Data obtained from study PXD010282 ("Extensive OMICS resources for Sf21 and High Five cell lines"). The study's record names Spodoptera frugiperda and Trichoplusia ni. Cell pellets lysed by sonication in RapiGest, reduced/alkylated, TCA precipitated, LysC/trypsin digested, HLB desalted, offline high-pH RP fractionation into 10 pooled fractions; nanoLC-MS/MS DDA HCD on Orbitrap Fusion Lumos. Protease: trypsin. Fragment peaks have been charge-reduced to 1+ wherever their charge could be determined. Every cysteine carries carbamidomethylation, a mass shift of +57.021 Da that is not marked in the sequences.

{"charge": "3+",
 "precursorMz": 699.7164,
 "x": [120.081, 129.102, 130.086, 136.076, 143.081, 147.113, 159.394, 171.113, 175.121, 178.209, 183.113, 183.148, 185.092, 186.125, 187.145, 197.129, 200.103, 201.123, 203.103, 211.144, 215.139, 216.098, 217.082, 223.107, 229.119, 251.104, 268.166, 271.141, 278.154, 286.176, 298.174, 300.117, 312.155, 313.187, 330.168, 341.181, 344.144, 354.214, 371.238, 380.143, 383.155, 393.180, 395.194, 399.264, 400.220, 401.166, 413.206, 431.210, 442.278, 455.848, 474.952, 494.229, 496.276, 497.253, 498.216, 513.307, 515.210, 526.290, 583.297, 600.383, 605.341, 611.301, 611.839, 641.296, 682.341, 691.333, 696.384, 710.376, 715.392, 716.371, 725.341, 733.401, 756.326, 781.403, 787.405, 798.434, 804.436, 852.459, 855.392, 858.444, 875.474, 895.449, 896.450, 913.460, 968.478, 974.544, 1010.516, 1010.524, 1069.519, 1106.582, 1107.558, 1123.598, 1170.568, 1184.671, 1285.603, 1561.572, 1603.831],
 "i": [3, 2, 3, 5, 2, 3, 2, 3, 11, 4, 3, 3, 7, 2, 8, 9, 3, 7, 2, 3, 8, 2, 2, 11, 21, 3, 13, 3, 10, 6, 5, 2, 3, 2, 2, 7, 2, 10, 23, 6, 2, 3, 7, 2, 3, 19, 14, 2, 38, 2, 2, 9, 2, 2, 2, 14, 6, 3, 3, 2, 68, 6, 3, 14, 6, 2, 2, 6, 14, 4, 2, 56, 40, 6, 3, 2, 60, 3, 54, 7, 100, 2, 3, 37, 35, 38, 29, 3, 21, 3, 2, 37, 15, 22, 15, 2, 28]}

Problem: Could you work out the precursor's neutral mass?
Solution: Take the m/z, subtract 1.00728, multiply what remains by 3, and you get 2096.127 Da.

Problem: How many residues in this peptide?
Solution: Length: 20 residues.

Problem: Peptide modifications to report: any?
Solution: No.

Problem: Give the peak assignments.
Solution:
175.121 y1
371.238 y3
186.125 y3++
442.278 y4
605.341 y5
733.401 y6
804.436 y7
875.474 y8
974.544 y9
1184.671 y11
215.139 b2
286.176 b3
399.264 b4
513.307 b5
798.434 b8
913.460 b9
1010.516 b10
1123.598 b11
354.214 y3-NH3
716.371 y6-NH3
787.405 y7-NH3
858.444 y8-NH3
197.129 b2-H2O
268.166 b3-H2O
496.276 b5-NH3
781.403 b8-NH3
895.449 b9-H2O
896.450 b9-NH3
1106.582 b11-NH3
187.145 a2
143.081 int. AA
171.113 int. VA
183.148 int. PL-CO
185.092 int. PS
200.103 int. AQ
211.144 int. PL
217.082 int. TD
271.141 int. AAQ
400.220 int. TALN
401.166 int. PSTD
498.216 int. PSTDP
611.301 int. PSTDPL
136.076 immonium Y

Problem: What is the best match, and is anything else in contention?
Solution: LTALNPSTDPLVAAQYAPVR
Conf.: near certain, 99%
Other possibilities: none in contention

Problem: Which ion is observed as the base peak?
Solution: The signal at m/z 875.474 corresponds to y8, namely the last 8 residues (AAQYAPVR), charge 1+.

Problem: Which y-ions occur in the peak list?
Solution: y1, y3, y4, y5, y6, y7, y8, y9 and y11.

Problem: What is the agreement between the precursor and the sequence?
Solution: The computed m/z is 699.7161; the error is therefore +0.4 ppm.